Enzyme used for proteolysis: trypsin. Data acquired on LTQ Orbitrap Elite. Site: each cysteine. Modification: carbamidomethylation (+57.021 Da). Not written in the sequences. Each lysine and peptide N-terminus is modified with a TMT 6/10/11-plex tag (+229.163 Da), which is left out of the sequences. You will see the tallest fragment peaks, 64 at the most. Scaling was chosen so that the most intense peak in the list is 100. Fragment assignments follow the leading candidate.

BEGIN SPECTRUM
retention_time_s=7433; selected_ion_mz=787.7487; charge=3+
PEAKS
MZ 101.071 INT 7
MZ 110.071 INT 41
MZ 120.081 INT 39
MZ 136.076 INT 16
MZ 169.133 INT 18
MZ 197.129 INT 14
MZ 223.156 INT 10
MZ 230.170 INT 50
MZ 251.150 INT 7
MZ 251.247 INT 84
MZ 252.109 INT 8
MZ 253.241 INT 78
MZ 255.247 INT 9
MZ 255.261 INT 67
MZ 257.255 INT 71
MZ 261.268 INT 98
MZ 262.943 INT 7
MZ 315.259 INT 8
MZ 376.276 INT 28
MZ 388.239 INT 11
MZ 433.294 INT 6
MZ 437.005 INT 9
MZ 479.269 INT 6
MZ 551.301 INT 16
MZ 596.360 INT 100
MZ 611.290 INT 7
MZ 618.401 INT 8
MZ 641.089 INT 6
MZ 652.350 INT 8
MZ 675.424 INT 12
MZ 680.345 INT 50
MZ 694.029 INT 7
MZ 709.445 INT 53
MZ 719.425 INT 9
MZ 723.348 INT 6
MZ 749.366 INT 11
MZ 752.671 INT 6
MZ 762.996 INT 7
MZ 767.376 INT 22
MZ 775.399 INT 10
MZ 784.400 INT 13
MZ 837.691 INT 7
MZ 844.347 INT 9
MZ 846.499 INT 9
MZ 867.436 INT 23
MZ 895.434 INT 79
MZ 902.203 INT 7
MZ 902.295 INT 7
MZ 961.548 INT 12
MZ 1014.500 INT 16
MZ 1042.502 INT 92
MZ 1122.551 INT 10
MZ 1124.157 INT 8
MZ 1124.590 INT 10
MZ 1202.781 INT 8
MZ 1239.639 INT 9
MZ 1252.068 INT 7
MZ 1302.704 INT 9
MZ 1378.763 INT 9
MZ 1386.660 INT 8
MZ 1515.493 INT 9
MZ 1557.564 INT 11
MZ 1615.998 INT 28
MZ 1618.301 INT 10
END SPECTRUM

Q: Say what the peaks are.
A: 101.071 is Imm-Q | 110.071 is Imm-H | 120.081 is Imm-F | 136.076 is Imm-Y | 169.133 is internal PV-CO | 197.129 is internal PV | 223.156 is internal HI-CO | 230.170 is whole tag | 251.150 is internal HI | 252.109 is internal NH | 376.276 is y1 | 388.239 is b2 | 551.301 is b3 | 596.360 is y3 | 611.290 is internal PVYNH | 652.350 is a4 | 680.345 is b4 | 709.445 is y4 | 749.366 is b5-H2O | 767.376 is b5 | 846.499 is y5 | 867.436 is a6 | 895.434 is b6 | 1014.500 is y15-NH3^2+ | 1042.502 is b7 | 1302.704 is y9-NH3

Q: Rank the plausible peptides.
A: SAYESQFPVYNHIGYK
Estimated confidence: almost certain, 99%